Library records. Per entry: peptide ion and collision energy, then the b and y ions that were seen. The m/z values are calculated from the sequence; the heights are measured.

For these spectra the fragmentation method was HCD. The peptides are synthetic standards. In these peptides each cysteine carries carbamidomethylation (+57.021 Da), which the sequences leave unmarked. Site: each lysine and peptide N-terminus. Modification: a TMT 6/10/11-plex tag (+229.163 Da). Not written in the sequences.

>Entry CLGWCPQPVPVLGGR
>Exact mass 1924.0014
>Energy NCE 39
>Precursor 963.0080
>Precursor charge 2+
MZ	abundance (%)	ion
390.201	100	b1
560.306	62	b3
598.367	55	y6
906.416	46	b5
1019.600	42	y10
746.386	36	b4
794.488	33	y8
503.285	30	b2
175.119	27	y1
289.162	18	y3
402.246	16	y4
1131.528	16	b7
1179.630	15	y11
1422.731	10	y13
232.140	6	y2
697.436	5	y7
1327.649	5	b9
1365.710	5	y12
1535.815	5	y14
501.314	4	y5
922.547	4	y9

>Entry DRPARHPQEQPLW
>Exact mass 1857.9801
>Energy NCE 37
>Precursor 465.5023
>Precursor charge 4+
MZ	abundance (%)	ion
482.258	100	b10+++
439.572	55	b9+++
514.609	22	b11+++
722.884	22	b10++
658.855	21	b9++
205.097	17	y1
396.558	10	b8+++
251.153	5	b2++
413.248	4	b5++
353.872	3	b7+++
481.778	3	b6++
594.333	3	b8++
321.521	2	b6+++
345.197	2	b1
505.604	2	y12+++
501.298	1	b2
552.304	1	b12+++
825.489	1	b5

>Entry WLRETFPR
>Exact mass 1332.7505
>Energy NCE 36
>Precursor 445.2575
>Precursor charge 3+
MZ	abundance (%)	ion
175.119	100	y1
416.250	80	b1
272.172	56	y2
520.288	44	y4
649.330	38	y5
529.334	35	b2
419.240	33	y3
531.800	30	b6++
458.266	29	b5++
459.761	21	y7++
343.221	18	b3++
407.742	12	b4++
814.477	6	b4

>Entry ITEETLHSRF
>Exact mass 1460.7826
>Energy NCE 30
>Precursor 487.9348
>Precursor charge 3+
MZ	abundance (%)	ion
546.278	100	y4
273.643	56	y4++
803.435	55	b5
702.387	51	b4
573.345	44	b3
409.219	43	y3
659.362	23	y5
916.519	21	b6
330.185	20	y5++
760.410	18	y6
380.709	14	y6++
444.302	14	b2
343.254	7	b1
322.187	5	y2
527.293	5	b7++
166.086	3	y1
445.230	3	y7++
560.275	3	y9++
889.453	3	y7

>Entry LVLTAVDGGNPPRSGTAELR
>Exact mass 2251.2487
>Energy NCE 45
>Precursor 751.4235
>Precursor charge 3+
MZ	abundance (%)	ion
343.254	100	b1
288.203	85	y2
175.119	83	y1
442.323	69	b2
555.407	40	b3
656.342	35	y13++
656.454	31	b4
727.492	31	b5
733.384	28	y7
646.352	13	y6
542.299	12	y10++
941.587	11	b7
826.560	6	b6
488.283	5	y4
589.330	4	y5
849.432	4	y17++
1055.630	4	b9
1169.673	4	b10
417.246	3	y3
905.974	3	y18++
955.508	3	y19++
998.608	3	b8
599.320	2	y11++
1083.591	2	y10
445.246	1	y8++
493.773	1	y9++

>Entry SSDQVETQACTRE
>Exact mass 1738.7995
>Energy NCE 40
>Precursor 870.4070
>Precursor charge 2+
MZ	abundance (%)	ion
519.261	100	b3
647.320	57	b4
746.388	33	b5
875.431	33	b6
865.383	29	y7
317.202	25	b1
1221.553	24	y10
994.426	16	y8
976.478	13	b7
636.277	12	y5
404.234	11	b2
1093.494	11	y9
1104.537	10	b8
565.240	9	y4
796.880	9	b12++
405.209	8	y3
764.336	8	y6
304.162	6	y2
1423.612	6	y12
1175.574	5	b9
1336.580	4	y11

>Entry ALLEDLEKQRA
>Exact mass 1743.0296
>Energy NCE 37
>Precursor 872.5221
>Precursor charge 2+
MZ	abundance (%)	ion
301.207	100	b1
973.599	89	y6
414.291	85	b2
771.445	72	b5
731.473	43	y4
527.375	39	b3
1330.753	39	y9
487.303	36	y6++
827.998	36	b10++
1443.837	34	y10
1088.626	31	y7
1217.669	31	y8
656.418	30	b4
1013.572	16	b7
884.529	13	b6
860.515	12	y5
374.215	10	y3
722.422	10	y10++
685.918	9	b8++
749.948	9	b9++
665.880	6	y9++
1498.888	5	b9
246.156	4	y2

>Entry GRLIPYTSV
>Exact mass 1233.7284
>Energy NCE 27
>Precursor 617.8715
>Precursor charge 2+
MZ	abundance (%)	ion
559.332	100	b8++
515.816	81	b7++
566.282	59	y5
669.461	54	b4
205.118	49	y2
465.292	27	b6++
335.234	23	b4++
306.166	21	y3
929.577	15	b6
1030.625	13	b7
383.760	12	b5++
556.377	8	b3
443.293	7	b2
118.086	6	y1
679.366	5	y6

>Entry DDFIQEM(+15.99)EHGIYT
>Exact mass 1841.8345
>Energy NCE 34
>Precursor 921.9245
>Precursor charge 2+
MZ	abundance (%)	ion
692.316	100	y11++
720.377	58	b4
460.224	57	b2
724.322	57	b10++
607.292	49	b3
848.435	39	b5
977.478	35	b6
695.811	33	b9++
345.197	18	b1
1253.556	14	b8
780.864	13	b11++
590.293	11	y5
283.129	10	y2
1124.513	8	b7
862.395	5	b12++

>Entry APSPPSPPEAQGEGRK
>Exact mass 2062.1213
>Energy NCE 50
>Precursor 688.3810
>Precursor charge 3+
MZ	abundance (%)	ion
485.292	100	b3
301.207	98	b1
376.276	43	y1
1200.653	25	y9
600.830	24	y9++
649.357	20	y10++
589.398	16	y3
398.260	14	b2
974.558	14	y7
1297.706	13	y10
487.783	9	y7++
775.462	7	y5
1103.601	7	y8
1481.791	7	y12
1384.738	6	y11
295.203	5	y3++
692.873	5	y11++
903.521	4	y6
741.399	3	y12++
388.235	2	y5++
532.377	2	y2

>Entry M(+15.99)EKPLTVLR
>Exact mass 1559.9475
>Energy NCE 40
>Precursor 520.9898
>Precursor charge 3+
MZ	abundance (%)	ion
175.119	100	y1
698.456	36	y6
592.882	29	y8++
528.361	21	y7++
432.257	10	b3++
587.849	10	b6++
387.271	9	y3
488.319	9	y4
288.203	6	y2
537.325	5	b5++
601.403	4	y5
377.206	2	b1
637.383	2	b7++
506.248	1	b2
693.925	1	b8++
863.506	1	b3

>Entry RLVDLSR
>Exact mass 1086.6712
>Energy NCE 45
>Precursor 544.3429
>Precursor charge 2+
MZ	abundance (%)	ion
175.119	100	y1
375.235	81	y3
357.229	75	b4++
713.451	46	b4
386.271	22	b1
702.414	17	y6
598.424	11	b3
262.151	9	y2
490.262	8	y4
589.330	7	y5
499.355	4	b2
826.535	3	b5
413.771	2	b5++

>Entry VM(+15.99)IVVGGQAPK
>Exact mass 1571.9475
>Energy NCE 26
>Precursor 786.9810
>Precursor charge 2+
MZ	abundance (%)	ion
787.495	100	b5
786.467	25	y6
473.328	6	y2
885.536	3	y7
1100.634	3	b9
329.239	2	b1
544.366	2	y3
688.427	2	b4
984.604	2	y8
589.358	1	b3
1029.596	1	b8